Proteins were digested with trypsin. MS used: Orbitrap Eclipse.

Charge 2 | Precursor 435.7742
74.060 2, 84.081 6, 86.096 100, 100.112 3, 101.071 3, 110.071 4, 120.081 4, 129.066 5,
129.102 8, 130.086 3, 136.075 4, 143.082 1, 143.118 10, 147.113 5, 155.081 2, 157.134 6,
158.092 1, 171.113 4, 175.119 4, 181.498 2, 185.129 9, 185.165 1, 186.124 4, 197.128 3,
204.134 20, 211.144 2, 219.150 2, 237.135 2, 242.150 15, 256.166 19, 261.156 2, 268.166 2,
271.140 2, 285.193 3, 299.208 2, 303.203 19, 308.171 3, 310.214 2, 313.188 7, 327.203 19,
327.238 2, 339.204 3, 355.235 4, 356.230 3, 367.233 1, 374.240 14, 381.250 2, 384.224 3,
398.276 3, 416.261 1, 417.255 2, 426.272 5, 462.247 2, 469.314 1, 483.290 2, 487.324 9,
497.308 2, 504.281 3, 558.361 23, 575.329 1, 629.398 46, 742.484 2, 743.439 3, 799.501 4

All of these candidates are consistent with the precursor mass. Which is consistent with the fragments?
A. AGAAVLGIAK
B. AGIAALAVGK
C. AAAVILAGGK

Pick B, AGIAALAVGK.

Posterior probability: 0.99
Peak annotations:
84.08	imm K-NH3
86.10	imm L/I
101.07	a2
129.07	b2
129.10	y1-H2O
130.09	y1-NH3
143.08	int. AA
143.12	int. GI-CO
147.11	y1
157.13	int. IA-CO
171.11	int. GI
185.13	int. IA
186.12	y2-H2O
204.13	y2
242.15	b3
256.17	int. IAA
285.19	y3-H2O
303.20	y3
313.19	b4
327.20	int. AALA
355.24	int. ALAV
356.23	y4-H2O
374.24	y4
384.22	b5
469.31	a6
487.32	y5
497.31	b6
558.36	y6
629.40	y7
742.48	y8
799.50	y9